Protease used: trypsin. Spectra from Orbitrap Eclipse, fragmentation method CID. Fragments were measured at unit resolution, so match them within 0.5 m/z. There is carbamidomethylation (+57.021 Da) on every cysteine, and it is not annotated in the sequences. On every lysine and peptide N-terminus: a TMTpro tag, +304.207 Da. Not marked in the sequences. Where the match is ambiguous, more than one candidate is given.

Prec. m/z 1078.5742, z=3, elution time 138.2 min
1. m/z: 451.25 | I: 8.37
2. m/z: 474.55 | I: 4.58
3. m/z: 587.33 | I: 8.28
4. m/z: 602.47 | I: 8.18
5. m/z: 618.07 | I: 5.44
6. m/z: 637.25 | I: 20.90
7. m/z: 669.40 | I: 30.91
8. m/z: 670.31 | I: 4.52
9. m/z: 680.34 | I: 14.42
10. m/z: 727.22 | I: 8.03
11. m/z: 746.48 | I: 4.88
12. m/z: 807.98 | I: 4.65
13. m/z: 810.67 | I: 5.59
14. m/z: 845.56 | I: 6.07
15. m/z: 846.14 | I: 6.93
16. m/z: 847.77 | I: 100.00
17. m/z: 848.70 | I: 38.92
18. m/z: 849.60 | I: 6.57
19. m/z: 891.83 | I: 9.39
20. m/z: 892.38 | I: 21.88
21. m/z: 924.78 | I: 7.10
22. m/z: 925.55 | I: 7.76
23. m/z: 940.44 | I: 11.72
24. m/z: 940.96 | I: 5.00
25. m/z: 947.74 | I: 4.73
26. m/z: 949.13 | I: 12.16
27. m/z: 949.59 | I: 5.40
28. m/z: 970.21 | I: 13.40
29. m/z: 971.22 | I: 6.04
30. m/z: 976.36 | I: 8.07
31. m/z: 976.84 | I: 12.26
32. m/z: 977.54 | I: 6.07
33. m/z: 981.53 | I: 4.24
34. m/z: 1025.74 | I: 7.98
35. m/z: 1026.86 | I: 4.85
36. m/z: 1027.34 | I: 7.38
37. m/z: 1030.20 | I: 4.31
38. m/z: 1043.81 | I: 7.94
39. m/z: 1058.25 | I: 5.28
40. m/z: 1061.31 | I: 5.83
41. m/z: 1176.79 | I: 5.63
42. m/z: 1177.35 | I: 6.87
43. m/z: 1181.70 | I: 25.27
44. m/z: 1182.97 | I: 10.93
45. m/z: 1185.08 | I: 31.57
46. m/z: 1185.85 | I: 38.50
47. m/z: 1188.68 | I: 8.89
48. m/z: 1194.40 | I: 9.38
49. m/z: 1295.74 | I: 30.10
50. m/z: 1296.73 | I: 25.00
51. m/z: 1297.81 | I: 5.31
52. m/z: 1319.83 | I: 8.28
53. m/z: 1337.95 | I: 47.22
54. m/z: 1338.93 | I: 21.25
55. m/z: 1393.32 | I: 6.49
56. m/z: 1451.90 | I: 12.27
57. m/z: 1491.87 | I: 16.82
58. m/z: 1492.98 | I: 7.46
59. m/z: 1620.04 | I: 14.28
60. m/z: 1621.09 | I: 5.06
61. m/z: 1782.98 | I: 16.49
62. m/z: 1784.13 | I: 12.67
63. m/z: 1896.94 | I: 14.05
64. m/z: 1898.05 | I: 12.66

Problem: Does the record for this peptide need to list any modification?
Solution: No modification to report.

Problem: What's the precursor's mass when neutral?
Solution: First m/z − 1.00728, then × 3: 3232.701 Da.

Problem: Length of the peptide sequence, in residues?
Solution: 22 residues.

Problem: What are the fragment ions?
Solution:
- y1, 451.25
- y2, 637.25
- y4, 847.77
- y5, 976.84
- y8, 1337.95
- y8²⁺, 669.40
- y9, 1451.90
- y10²⁺, 807.98
- y13²⁺, 970.21
- y14²⁺, 1027.34
- b3, 680.34
- b5, 924.78
- b6, 1025.74
- b8, 1181.70
- b9, 1295.74
- b11, 1491.87
- b11²⁺, 746.48
- b12, 1620.04
- b12²⁺, 810.67
- b13, 1782.98
- b13²⁺, 892.38
- b14, 1896.94
- b14²⁺, 949.13
- b18²⁺, 1194.40
- y8-H2O, 1319.83
- b18-H2O²⁺, 1185.08
- b14-H2O²⁺ or b14-NH3²⁺, 940.44
- y4 iso1, 848.70
- b6 iso1, 1026.86
- b9 iso1, 1296.73
- y8 iso1, 1338.93
- b11 iso1, 1492.98
- b12 iso1, 1621.09
- b13 iso1, 1784.13
- b14 iso1, 1898.05

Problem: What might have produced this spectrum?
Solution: VFEPFTGVNPVQYNPYTEPLWK
Probability: 99%

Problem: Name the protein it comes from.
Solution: Cytoplasmic dynein 2 heavy chain 1 (Dync2h1, Q45VK7), residues 361 to 382.

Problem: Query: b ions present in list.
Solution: b3, b5, b6, b8, b9, b11, b12, b13, b14 and b18.

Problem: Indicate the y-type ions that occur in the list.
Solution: y1, y2, y4, y5, y8, y9, y10, y13 and y14.